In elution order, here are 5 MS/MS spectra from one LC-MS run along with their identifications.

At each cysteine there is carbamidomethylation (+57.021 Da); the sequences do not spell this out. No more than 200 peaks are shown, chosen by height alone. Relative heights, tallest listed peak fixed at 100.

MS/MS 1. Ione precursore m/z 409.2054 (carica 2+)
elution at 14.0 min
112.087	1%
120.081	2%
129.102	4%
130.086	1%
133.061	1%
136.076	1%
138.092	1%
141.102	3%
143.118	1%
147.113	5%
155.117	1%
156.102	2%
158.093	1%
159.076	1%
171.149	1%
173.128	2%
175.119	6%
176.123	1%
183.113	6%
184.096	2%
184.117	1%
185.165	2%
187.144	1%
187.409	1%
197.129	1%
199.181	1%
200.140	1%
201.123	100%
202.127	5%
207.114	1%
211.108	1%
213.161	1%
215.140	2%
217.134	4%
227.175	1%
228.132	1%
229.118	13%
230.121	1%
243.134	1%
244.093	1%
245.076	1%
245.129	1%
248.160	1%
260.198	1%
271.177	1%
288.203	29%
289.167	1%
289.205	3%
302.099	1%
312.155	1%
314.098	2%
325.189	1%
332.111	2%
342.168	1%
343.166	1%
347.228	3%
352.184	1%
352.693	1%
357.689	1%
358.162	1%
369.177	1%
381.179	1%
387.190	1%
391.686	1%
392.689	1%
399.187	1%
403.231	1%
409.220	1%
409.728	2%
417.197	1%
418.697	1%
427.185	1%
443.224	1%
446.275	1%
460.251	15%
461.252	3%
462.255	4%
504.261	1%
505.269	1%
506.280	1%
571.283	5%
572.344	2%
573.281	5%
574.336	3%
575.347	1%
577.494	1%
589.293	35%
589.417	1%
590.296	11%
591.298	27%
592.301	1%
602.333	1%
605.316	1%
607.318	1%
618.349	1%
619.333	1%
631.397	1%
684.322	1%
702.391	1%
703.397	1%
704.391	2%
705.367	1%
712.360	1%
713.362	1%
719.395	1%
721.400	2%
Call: DLEGDIR - probable, 95%
Peak labels:
| m/z | ion |
|---|---|
| 112.087 | imm. R-NH3 |
| 158.093 | y1-NH3+ |
| 175.119 | y1+ |
| 176.123 | y1+ isotope |
| 201.123 | a2+ |
| 202.127 | a2+ isotope |
| 211.108 | b2-H2O+ |
| 215.140 | internal-LE-CO |
| 229.118 | b2+ |
| 230.121 | b2+ isotope |
| 243.134 | internal-LE |
| 271.177 | y2-NH3+ |
| 288.203 | y2+ |
| 289.205 | y2+ isotope |
| 302.099 | internal-EGD |
| 358.162 | b3+ |
| 403.231 | y3+ |
| 443.224 | y4-NH3+ |
| 460.251 | y4+ |
| 461.252 | y4+ isotope |
| 571.283 | y5-H2O+ |
| 589.293 | y5+ |
| 590.296 | y5+ isotope |

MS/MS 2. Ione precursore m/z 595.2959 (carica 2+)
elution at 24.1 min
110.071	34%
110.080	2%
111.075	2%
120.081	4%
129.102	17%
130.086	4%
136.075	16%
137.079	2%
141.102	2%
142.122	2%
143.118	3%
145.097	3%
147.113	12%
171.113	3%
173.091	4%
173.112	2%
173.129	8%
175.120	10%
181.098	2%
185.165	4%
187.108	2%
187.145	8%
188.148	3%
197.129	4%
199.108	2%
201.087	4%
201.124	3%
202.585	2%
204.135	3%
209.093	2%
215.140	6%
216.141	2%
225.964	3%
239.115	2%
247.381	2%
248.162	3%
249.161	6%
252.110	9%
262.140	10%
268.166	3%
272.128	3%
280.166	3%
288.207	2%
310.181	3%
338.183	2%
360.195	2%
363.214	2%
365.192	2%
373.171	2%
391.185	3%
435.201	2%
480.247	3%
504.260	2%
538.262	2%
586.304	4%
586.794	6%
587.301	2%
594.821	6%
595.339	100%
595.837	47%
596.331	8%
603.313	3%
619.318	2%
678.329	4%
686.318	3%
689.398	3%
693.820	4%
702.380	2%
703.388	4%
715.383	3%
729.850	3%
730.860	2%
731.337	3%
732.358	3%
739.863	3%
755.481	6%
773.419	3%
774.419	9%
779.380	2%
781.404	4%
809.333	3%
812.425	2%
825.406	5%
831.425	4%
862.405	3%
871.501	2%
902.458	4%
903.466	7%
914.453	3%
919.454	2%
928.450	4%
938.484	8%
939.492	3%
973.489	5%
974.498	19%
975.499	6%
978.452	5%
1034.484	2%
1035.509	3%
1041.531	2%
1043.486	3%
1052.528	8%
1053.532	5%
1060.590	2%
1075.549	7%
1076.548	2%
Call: HNLFSSIEDK - secure, 99%
Peak labels:
| m/z | ion |
|---|---|
| 110.071 | imm. H |
| 111.075 | imm. H isotope |
| 120.081 | imm. F |
| 129.102 | y1-H2O+ |
| 130.086 | y1-NH3+ |
| 147.113 | y1+ |
| 252.110 | b2+ |
| 262.140 | y2+ |
| 365.192 | b3+ |
| 373.171 | y3-H2O+ |
| 391.185 | y3+ |
| 504.260 | y4+ |
| 586.794 | precursor-NH3++ |
| 587.301 | precursor-NH3++ isotope |
| 678.329 | y6+ |
| 686.318 | b6+ |
| 781.404 | b7-H2O+ |
| 825.406 | y7+ |
| 928.450 | b8+ |
| 938.484 | y8+ |
| 939.492 | y8+ isotope |
| 1035.509 | y9-NH3+ |
| 1043.486 | b9+ |
| 1052.528 | y9+ |
| 1053.532 | y9+ isotope |
Likely co-fragmented peptide: ITAEAEDLVAR/2 at m/z 594.32, with y1+ 175.120, b2+ 215.140, y6+ 702.380, y7+ 773.419, y8+ 902.458, y9+ 973.489

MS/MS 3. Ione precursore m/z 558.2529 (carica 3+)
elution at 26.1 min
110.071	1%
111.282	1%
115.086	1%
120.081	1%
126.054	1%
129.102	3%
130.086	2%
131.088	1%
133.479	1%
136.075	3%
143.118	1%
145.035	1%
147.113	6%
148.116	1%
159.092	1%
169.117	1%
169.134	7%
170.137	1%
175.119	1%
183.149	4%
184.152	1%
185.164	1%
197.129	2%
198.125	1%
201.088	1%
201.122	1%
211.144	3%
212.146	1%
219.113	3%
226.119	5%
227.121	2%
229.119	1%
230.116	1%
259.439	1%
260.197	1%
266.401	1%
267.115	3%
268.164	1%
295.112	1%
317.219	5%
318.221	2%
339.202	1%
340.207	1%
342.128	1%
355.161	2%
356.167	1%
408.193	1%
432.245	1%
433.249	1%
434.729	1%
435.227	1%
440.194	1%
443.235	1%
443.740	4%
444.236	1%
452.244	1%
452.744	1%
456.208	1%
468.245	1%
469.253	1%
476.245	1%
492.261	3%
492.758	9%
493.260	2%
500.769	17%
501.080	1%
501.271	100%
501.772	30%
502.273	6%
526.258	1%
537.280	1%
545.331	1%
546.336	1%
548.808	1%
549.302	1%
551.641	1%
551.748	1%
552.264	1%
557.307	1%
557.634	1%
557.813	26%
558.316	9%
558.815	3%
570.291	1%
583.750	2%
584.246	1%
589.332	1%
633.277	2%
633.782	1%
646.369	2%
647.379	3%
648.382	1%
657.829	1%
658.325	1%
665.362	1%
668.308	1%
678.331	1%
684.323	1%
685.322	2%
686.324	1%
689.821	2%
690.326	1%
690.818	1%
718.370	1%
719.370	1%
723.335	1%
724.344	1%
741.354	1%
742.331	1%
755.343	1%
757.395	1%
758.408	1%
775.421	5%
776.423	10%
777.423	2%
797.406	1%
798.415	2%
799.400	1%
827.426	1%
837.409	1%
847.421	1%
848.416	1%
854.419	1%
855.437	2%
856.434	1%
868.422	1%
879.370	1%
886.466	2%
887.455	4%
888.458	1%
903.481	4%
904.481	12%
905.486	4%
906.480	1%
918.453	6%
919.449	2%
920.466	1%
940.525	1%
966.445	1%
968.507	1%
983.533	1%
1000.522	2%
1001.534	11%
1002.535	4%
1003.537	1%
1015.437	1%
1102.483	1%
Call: YMLVATDHGSFM(ox)ER - probable, 90%
Peak labels:
| m/z | ion |
|---|---|
| 110.071 | imm. H |
| 120.081 | imm. F |
| 136.075 | imm. Y |
| 175.119 | y1+ |
| 267.115 | a2+ |
| 295.112 | b2+ |
| 408.193 | b3+ |
| 440.194 | y7++ |
| 551.748 | y10-CH4SO++ |
| 583.750 | y10++ |
| 633.277 | y11++ |
| 633.782 | y11++ isotope |
| 657.829 | y12-CH4SO++ |
| 658.325 | y12-CH4SO++ isotope |
| 689.821 | y12++ |
| 690.326 | y12++ isotope |
| 742.331 | y6+ |
| 755.343 | y13++ |
| 879.370 | y7+ |
Likely co-fragmented peptide: IPQETLDGLK/2 at m/z 557.31, with y1+ 147.113, b2+ 211.144, y2+ 260.197, y3+ 317.219, b3+ 339.202, y4+ 432.245, b4+ 468.245, y5+ 545.331, y7+ 775.421, b7+ 797.406, y8+ 903.481

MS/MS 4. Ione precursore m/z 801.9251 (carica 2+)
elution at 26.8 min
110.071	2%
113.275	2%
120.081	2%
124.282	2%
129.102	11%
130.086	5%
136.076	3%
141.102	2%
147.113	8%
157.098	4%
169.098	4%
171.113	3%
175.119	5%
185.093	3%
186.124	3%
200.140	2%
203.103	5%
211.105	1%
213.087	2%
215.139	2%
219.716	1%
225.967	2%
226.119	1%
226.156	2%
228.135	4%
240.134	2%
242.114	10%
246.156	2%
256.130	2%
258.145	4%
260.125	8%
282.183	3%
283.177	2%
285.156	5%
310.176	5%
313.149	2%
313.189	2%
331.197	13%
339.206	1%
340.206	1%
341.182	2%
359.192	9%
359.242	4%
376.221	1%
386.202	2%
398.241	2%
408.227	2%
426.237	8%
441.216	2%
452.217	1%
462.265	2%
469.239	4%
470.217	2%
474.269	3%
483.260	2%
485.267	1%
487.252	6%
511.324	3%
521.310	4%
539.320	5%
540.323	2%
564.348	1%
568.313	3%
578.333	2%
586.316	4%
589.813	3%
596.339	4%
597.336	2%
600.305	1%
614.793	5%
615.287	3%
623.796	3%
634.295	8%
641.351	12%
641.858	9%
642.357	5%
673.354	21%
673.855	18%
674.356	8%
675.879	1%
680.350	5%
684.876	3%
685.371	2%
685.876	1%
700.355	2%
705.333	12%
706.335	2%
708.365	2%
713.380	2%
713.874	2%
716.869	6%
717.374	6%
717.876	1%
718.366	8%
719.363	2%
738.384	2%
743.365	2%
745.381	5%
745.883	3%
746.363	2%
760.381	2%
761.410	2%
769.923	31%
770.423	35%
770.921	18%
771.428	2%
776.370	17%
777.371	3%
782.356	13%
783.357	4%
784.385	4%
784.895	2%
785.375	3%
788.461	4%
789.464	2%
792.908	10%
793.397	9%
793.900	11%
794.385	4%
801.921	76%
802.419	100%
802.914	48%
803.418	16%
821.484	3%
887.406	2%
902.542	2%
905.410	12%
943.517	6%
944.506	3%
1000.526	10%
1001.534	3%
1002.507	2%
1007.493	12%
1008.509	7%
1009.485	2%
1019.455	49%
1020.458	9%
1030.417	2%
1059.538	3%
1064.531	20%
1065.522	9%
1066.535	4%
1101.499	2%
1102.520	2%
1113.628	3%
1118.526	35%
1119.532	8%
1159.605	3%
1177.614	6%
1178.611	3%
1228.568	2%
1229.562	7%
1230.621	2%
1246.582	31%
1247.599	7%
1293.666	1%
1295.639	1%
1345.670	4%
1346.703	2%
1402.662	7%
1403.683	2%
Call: LGSPALGPKPPM(ox)MYK - probable, 95%
Peak labels:
| m/z | ion |
|---|---|
| 129.102 | y1-H2O+ |
| 130.086 | y1-NH3+ |
| 136.076 | imm. Y |
| 147.113 | y1+ |
| 171.113 | b2+ |
| 240.134 | b3-H2O+ |
| 242.114 | internal-GSP |
| 256.130 | internal-SPA |
| 258.145 | b3+ |
| 282.183 | internal-PAL |
| 283.177 | internal-GPK |
| 310.176 | y2+ |
| 313.149 | internal-GSPA |
| 339.206 | internal-PALG |
| 398.241 | a5+ |
| 408.227 | b5-H2O+ |
| 426.237 | b5+ |
| 441.216 | y3+ |
| 511.324 | a6+ |
| 521.310 | b6-H2O+ |
| 539.320 | b6+ |
| 540.323 | b6+ isotope |
| 564.348 | internal-PALGPK |
| 578.333 | b7-H2O+ |
| 596.339 | b7+ |
| 597.336 | b7+ isotope |
| 641.351 | y12-CH4SO++ |
| 641.858 | y12-CH4SO++ isotope |
| 642.357 | y12-CH4SO++ 2nd isotope |
| 673.354 | y12++ |
| 673.855 | y12++ isotope |
| 674.356 | y12++ 2nd isotope |
| 708.365 | y13-NH3++ |
| 713.380 | y14-CH4SO++ |
| 716.869 | y13++ |
| 717.374 | y13++ isotope |
| 717.876 | y13++ 2nd isotope |
| 745.381 | y14++ |
| 745.883 | y14++ isotope |
| 769.923 | precursor-CH4SO++ |
| 770.423 | precursor-CH4SO++ isotope |
| 770.921 | precursor-CH4SO++ 2nd isotope |
| 771.428 | precursor-CH4SO++ 3rd isotope |
| 782.356 | y6+ |
| 783.357 | y6+ isotope |
| 792.908 | precursor-H2O++ |
| 801.921 | precursor++ |
| 802.419 | precursor++ isotope |
| 802.914 | precursor++ 2nd isotope |
| 803.418 | precursor++ 3rd isotope |
| 821.484 | b9+ |
| 1000.526 | y9-CH4SO+ |
| 1001.534 | y9-CH4SO+ isotope |
| 1007.493 | y8+ |
| 1064.531 | y9+ |
| 1177.614 | y10+ |
| 1178.611 | y10+ isotope |
| 1293.666 | b13+ |
Likely co-fragmented peptide: TTGVQVNEAACDLAR/2 at m/z 802.88, with y1+ 175.119, b2+ 203.103, y2+ 246.156, b3+ 260.125, b4+ 359.192, y3+ 359.242, y4+ 474.269, b5+ 487.252, b6+ 586.316, y5+ 634.295, y6+ 705.333, y7+ 776.370, y8+ 905.410, y9+ 1019.455, y10+ 1118.526, y11+ 1246.582

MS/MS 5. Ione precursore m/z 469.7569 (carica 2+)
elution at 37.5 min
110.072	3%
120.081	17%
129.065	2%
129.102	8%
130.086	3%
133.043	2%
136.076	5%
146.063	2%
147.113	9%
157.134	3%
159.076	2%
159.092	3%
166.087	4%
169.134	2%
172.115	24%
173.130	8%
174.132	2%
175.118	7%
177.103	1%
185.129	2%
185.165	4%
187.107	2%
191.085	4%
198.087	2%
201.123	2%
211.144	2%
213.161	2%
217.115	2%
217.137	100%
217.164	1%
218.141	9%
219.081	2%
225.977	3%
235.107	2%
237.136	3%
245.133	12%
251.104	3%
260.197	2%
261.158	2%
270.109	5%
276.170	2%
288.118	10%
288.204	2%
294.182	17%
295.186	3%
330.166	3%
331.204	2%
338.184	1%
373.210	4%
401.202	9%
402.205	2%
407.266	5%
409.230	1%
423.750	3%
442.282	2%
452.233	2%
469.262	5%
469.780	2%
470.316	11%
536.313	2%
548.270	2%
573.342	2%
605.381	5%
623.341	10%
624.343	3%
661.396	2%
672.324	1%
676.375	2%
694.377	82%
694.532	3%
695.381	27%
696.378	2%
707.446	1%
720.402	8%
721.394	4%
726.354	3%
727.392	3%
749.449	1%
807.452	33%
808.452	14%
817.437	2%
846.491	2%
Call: MIASEIFK - secure, 99%
Peak labels:
| m/z | ion |
|---|---|
| 120.081 | imm. F |
| 129.102 | y1-H2O+ |
| 130.086 | y1-NH3+ |
| 147.113 | y1+ |
| 157.134 | internal-IA-CO |
| 159.076 | internal-AS |
| 185.129 | internal-IA |
| 217.137 | a2+ |
| 218.141 | a2+ isotope |
| 245.133 | b2+ |
| 261.158 | internal-IF |
| 270.109 | internal-ASE-H2O |
| 276.170 | y2-H2O+ |
| 288.118 | internal-ASE |
| 294.182 | y2+ |
| 295.186 | y2+ isotope |
| 330.166 | internal-SEI |
| 401.202 | internal-IASE |
| 402.205 | internal-IASE isotope |
| 407.266 | y3+ |
| 536.313 | y4+ |
| 623.341 | y5+ |
| 624.343 | y5+ isotope |
| 694.377 | y6+ |
| 695.381 | y6+ isotope |

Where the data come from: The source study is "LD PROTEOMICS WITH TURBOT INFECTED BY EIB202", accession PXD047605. Sample from Scophthalmus maximus. Sample details: material: liver lipid droplets; time: 48 hours post-injection; treatment: PBS injection (control). The peptides come from proteins digested with trypsin. Tandem mass spectra were obtained on Q Exactive HF by means of HCD fragmentation.